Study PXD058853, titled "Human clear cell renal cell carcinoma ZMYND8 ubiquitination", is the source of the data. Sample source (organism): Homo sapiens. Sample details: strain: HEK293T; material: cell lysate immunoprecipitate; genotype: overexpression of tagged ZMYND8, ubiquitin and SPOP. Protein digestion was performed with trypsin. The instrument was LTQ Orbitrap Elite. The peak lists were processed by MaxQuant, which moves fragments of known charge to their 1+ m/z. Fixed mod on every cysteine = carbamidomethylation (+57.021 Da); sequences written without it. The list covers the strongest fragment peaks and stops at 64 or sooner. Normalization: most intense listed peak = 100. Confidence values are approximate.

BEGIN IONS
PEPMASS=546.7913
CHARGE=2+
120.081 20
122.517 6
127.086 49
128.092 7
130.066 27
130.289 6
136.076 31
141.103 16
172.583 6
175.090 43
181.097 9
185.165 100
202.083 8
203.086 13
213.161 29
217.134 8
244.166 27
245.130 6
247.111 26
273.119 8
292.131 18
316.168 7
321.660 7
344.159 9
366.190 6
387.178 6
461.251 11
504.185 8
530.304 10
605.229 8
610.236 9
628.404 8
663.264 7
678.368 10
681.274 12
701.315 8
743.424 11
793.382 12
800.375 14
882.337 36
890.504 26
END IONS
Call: AMFDTLGIPK (confidence 75%); other (confidence 25%)
Neutral mass: 1091.568 Da
Identified fragments: 244.166 y2; 628.404 y6; 743.424 y7; 890.504 y8; 203.086 b2; 175.090 a2; 120.081 imm(F)